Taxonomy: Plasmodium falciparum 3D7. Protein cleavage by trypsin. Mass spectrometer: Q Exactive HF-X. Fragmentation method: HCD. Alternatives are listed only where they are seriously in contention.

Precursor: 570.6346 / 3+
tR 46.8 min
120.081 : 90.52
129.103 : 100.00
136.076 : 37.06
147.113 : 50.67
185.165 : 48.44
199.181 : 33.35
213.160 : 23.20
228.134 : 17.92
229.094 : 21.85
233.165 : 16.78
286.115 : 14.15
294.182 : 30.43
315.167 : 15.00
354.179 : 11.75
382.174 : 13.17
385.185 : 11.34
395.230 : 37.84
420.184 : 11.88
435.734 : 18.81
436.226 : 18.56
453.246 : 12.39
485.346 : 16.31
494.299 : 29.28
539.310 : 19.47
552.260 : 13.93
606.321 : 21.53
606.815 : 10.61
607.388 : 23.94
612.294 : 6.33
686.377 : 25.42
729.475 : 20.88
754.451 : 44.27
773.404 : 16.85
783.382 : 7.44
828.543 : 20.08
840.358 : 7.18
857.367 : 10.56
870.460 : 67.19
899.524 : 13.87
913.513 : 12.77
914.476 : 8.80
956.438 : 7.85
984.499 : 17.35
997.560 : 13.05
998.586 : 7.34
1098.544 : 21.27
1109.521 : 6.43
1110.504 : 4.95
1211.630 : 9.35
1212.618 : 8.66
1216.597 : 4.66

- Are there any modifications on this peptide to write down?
  The answer is no.

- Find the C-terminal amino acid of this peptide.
  It is lysine (K).

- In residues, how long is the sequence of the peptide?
  Residues: 16.

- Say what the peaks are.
  y1 +K 147.11 | y2 +F 294.18 | y3 +T 395.23 | y4 +V 494.30 | y5 +I 607.39 | y6 +F 754.45 | b10 956.44 | b11^2 +F 552.26 | b12 +I 1216.60 | y1-H2O 129.10 | b9-NH3 840.36 | b9-H2O^2 420.18 | imm. F 120.08

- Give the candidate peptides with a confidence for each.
  KGSDHSTGSVFIVTFK, 0.99

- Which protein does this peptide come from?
  DNA/RNA-binding protein ALBA4 (ALBA4, A0A5K1K8Y8), residues 225 to 240.

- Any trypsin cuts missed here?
  1, after K1.

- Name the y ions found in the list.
  y1, y2, y3, y4, y5 and y6.